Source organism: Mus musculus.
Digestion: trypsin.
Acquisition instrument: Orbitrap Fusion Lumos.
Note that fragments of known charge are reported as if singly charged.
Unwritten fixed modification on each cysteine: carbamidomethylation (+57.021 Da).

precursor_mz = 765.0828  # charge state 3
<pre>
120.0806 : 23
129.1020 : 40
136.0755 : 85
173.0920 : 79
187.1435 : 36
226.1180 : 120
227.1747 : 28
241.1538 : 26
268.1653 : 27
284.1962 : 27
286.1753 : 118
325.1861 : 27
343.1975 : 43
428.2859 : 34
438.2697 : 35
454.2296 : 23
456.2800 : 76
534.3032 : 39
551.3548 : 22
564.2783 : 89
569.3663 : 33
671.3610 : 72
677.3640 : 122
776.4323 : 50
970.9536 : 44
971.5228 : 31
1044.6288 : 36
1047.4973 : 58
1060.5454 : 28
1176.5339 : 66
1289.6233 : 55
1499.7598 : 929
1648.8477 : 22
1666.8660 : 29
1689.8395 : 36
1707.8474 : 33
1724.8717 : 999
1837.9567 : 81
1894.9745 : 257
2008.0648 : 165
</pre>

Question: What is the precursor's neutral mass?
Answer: In daltons, 2292.227, from (m/z − 1.00728) × 3.

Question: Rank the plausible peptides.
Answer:
* TAILGLPQPLLEFNDHPVYR (high)

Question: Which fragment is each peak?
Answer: 120.0806 (immonium F), 136.0755 (immonium Y), 173.0920 (b2), 226.1180 (internal-PQ), 227.1747 (internal-IL), 268.1653 (b3-H2O), 284.1962 (internal-ILG), 286.1753 (b3), 428.2859 (a5), 438.2697 (b5-H2O), 456.2800 (b5), 534.3032 (y4), 551.3548 (b6-H2O), 569.3663 (b6), 671.3610 (y5), 1047.4973 (y8), 1176.5339 (y9), 1289.6233 (y10), 1499.7598 (y12), 1707.8474 (y14-NH3), 1724.8717 (y14), 1837.9567 (y15), 1894.9745 (y16), 2008.0648 (y17)

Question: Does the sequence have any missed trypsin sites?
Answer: No, none.

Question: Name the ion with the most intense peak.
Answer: Peak m/z 1724.8717 -> y14: the last 14 residues (PQPLLEFNDHPVYR), charge 1+.

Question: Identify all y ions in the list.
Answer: y4, y5, y8, y9, y10, y12, y14, y15, y16 and y17.